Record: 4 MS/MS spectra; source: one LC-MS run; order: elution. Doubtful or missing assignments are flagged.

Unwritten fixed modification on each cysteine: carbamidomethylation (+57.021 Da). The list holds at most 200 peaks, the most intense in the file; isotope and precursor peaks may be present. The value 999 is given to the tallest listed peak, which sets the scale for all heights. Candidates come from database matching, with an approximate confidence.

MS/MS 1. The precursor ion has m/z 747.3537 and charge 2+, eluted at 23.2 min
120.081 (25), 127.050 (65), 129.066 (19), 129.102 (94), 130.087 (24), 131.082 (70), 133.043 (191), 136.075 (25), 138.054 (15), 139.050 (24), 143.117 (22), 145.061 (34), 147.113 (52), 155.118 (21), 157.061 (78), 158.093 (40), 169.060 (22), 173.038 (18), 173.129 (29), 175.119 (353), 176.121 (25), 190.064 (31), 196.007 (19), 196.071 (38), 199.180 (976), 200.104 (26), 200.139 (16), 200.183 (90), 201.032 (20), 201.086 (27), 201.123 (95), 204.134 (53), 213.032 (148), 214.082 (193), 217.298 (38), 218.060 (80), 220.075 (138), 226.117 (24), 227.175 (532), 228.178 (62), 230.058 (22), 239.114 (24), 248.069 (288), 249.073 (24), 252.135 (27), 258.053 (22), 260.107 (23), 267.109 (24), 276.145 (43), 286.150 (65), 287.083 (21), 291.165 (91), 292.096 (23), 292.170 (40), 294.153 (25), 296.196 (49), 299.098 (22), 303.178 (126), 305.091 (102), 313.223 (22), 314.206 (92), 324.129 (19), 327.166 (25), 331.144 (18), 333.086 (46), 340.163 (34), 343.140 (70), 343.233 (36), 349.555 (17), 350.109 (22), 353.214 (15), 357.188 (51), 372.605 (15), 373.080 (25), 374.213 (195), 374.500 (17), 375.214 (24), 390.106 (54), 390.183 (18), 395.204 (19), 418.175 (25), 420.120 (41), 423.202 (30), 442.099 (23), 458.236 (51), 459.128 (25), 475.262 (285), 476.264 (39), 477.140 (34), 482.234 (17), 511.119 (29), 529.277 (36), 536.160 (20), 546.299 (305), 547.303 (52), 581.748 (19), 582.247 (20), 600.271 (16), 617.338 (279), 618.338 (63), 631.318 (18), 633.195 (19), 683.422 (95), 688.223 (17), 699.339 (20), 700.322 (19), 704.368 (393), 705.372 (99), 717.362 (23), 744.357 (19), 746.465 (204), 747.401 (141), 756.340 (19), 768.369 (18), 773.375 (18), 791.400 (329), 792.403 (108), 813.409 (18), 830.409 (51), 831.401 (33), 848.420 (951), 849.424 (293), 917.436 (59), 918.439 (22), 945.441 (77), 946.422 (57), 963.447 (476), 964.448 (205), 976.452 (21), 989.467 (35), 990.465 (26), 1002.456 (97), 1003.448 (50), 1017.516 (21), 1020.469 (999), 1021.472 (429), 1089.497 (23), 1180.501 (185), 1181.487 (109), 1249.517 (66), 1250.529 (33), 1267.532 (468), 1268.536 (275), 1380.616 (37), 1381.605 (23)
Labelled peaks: 175.119: y1 +R, 303.178: y2 +Q, 374.213: y3 +A, 475.262: y4 +T, 546.299: y5 +A, 617.338: y6 +A, 704.368: y7 +S, 791.400: y8 +S, 848.420: y9 +G, 963.447: y10 +N(+0.98), 1020.469: y11 +G, 1180.501: y12 +C, 1267.532: y13 +S, 1380.616: y14 +L, 227.175: b2 +IL, 314.206: b3 +S, 158.093: y1-NH3, 286.150: y2-NH3, 357.188: y3-NH3, 458.236: y4-NH3, 529.277: y5-NH3, 830.409: y9-H2O, 831.401: y9-NH3, 945.441: y10-H2O, 946.422: y10-NH3, 1002.456: y11-H2O, 581.748: y12-H2O 2+, 1249.517: y13-H2O, 296.196: b3-H2O, 199.180: a2, 127.050: internal GS-H2O, 145.061: internal GS, 173.129: internal LS-CO, 190.064: internal CG-CO, 200.104: internal AQ, 201.123: internal LS, 218.060: internal CG, 220.075: internal SC-CO, 230.058: internal SC-H2O, 248.069: internal SC, 287.083: internal SCG-H2O, 305.091: internal SCG, 333.086: internal CGN(+0.98), 390.106: internal CGN(+0.98)G, 418.175: internal LSCG, 420.120: internal SCGN(+0.98), 133.043: imm C(cam), 176.121: y1 13C, 200.183: a2 13C, 228.178: b2 13C, 249.073: internal SC 13C, 375.214: y3 13C, 476.264: y4 13C, 547.303: y5 13C, 582.247: y12-H2O 2+ 13C, 618.338: y6 13C, 705.372: y7 13C, 792.403: y8 13C, 849.424: y9 13C, 964.448: y10 13C, 1021.472: y11 13C, 1250.529: y13-H2O 13C, 1268.536: y13 13C
Peptide candidates:
1. ILSCGN(+0.98)GSSAATAQR	secure
Modified residues: deamidation on N6
Backbone bonds with an ion: 14 of 14
Order taken from the database: none

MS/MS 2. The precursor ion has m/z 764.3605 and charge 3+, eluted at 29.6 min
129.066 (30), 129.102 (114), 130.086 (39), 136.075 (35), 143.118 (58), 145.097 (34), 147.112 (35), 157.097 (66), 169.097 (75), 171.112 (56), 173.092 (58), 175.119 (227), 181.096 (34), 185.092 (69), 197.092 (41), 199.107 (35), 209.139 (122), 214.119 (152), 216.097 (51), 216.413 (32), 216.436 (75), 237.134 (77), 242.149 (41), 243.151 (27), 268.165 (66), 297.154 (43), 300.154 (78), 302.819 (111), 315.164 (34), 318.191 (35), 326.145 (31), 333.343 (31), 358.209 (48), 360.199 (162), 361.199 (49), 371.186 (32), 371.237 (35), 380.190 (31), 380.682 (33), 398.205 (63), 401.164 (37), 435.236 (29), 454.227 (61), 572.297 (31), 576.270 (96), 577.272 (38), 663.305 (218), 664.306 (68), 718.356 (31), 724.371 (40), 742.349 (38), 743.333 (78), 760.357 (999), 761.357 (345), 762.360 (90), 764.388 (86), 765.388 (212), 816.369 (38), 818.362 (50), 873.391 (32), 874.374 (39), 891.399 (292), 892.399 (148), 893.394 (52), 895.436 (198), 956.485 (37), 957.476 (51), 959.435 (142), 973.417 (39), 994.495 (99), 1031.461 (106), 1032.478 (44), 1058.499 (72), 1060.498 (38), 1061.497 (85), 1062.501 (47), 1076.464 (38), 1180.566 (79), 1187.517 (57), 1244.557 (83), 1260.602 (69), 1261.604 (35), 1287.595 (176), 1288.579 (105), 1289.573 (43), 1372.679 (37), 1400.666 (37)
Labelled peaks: 175.119: y1 +R, 360.199: y3 +GQ, 576.270: y5 +SE, 663.305: y6 +S, 760.357: y7 +P, 380.682: y7 2+, 891.399: y8 +M, 1061.497: y10 +GI, 1260.602: y13 +GAA, 214.119: b2 +VN, 315.164: b3 +T, 1031.461: b9, 1287.595: b13, 1400.666: b14 +I, 742.349: y7-H2O, 743.333: y7-NH3, 873.391: y8-H2O, 874.374: y8-NH3, 197.092: b2-NH3, 297.154: b3-H2O, 398.205: b4-H2O, 1372.679: a14, 129.066: internal GA, 143.118: internal GI-CO, 157.097: internal PS-CO, 171.112: internal GI, 185.092: internal PS, 216.097: internal NT, 242.149: internal AGI, 401.164: internal PSSE, 361.199: y3 13C, 577.272: y5 13C, 664.306: y6 13C, 761.357: y7 13C, 762.360: y7 13C2, 892.399: y8 13C, 1062.501: y10 13C, 1261.604: y13 13C
Peptide candidates:
1. VNTTTNREN(+0.98)GAAGIMPSSEGQR	probable
2. VNTTTN(+0.98)RENGAAGIMPSSEGQR	outside chance
Modified residues: deamidation on N9
Backbone bonds with an ion: 11 of 21
Order taken from the database: V1-N2, T4-N9, G10-A12, S18-E19, G20-Q21

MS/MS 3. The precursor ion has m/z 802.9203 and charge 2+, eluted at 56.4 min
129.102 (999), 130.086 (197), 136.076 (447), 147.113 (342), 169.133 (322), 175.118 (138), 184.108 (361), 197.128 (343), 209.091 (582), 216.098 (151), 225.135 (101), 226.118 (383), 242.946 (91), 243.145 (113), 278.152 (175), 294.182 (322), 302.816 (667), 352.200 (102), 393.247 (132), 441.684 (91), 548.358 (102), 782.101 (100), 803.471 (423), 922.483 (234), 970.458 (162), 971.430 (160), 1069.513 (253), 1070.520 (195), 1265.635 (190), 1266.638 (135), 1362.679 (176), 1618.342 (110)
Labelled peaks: 147.113: y1 +K, 278.152: y2 +M, 970.458: y8, 1069.513: y9 +V, 1265.635: y11 +PV, 1362.679: y12 +P, 243.145: b2 +NK, 922.483: b9, 129.102: y1-H2O, 130.086: y1-NH3, 225.135: b2-H2O, 226.118: b2-NH3, 294.182: internal PPV, 393.247: internal PPVV, 136.076: imm Y, 1070.520: y9 13C, 1266.638: y11 13C
Peptide candidates:
1. NKPPVVGTELEYMK	secure
Modified residues: none
Backbone bonds with an ion: 7 of 13
Order taken from the database: N1-K2, P4-V5, G7-E9, L10-Y12

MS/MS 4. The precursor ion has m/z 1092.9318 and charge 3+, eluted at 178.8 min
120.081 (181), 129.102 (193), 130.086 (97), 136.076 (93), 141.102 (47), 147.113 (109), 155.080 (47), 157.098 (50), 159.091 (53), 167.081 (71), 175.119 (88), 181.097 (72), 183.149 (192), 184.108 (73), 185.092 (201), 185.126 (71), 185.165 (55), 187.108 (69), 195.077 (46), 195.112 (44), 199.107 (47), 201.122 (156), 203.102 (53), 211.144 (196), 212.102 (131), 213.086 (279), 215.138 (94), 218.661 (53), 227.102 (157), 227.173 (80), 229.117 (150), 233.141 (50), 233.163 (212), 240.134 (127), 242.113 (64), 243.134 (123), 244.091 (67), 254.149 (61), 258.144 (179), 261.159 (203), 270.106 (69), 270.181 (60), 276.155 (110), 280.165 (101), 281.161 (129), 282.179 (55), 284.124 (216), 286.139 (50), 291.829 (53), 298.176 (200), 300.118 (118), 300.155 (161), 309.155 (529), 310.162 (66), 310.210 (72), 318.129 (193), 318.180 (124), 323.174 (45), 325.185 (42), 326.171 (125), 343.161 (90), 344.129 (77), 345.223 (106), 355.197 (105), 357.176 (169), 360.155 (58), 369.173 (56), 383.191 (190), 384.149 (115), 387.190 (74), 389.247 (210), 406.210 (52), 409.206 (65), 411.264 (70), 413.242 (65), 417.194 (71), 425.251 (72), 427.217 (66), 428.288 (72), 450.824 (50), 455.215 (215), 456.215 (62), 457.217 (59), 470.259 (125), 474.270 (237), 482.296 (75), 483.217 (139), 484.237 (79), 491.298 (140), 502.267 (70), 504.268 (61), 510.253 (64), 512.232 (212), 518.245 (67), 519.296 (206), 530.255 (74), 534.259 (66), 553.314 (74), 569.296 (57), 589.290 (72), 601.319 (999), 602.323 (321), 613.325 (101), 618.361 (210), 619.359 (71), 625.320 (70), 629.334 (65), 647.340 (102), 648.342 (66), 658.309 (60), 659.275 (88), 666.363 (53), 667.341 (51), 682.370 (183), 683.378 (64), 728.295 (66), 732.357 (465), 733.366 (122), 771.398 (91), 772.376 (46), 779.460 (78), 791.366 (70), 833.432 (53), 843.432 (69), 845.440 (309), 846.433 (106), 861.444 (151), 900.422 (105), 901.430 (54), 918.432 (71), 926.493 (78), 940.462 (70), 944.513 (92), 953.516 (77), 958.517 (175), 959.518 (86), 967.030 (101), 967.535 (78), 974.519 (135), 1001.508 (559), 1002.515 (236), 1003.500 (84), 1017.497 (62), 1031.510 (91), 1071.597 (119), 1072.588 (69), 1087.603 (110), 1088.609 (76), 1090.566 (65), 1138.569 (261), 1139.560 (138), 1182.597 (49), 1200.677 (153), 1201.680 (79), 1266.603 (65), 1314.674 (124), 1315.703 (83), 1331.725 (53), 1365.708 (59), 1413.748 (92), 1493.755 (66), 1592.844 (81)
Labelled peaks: 147.113: y1 +K, 276.155: y2 +E, 504.268: y4 +DI, 601.319: y5 +P, 732.357: y6 +M, 845.440: y7 +I, 958.517: y8 +I, 1071.597: y9 +L, 1200.677: y10 +E, 1314.674: y11 +N, 1413.748: y12 +V, 974.519: y17 2+, 261.159: b2 +FI, 318.180: b3 +G, 647.340: b6 +VTE, 944.513: b9 +PSI, 129.102: y1-H2O, 130.086: y1-NH3, 258.144: y2-H2O, 629.334: b6-H2O, 926.493: b9-H2O, 233.163: a2, 270.181: internal IGV, 280.165: internal PSI-H2O, 298.176: internal PSI, 309.155: internal PPN, 326.171: internal PDI, 343.161: internal VNE, 344.129: internal MPD, 357.176: internal NEL, 369.173: internal AAEP, 427.217: internal VTEP, 455.215: internal PDIE, 470.259: internal NELI, 482.296: internal PSIIA, 682.370: internal P(+15.99)LVNEL, 120.081: imm F, 456.215: internal PDIE 13C, 602.323: y5 13C, 648.342: b6 13C, 683.378: internal P(+15.99)LVNEL 13C, 733.366: y6 13C, 959.518: y8 13C, 1201.680: y10 13C
Peptide candidates:
1. FIGVTEPSIIAAEPPNP(+15.99)LVNELIIMPDIEK via the M+1 peak	outside chance
2. FIGVTEPSIIAAEP(+15.99)PNPLVNELIIMPDIEK via the M+1 peak	outside chance
3. FIGVTEPSIIAAEPP(+15.99)NPLVNELIIMPDIEK via the M+1 peak	outside chance

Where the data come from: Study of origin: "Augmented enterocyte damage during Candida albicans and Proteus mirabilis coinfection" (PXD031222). Species listed for the study: Candida albicans and Proteus mirabilis HI4320. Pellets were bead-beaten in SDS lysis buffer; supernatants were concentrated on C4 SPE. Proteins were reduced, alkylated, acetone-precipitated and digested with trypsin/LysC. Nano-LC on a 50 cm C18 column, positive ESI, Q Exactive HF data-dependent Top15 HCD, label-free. Protein cleavage by trypsin. The spectra were recorded on Q Exactive HF.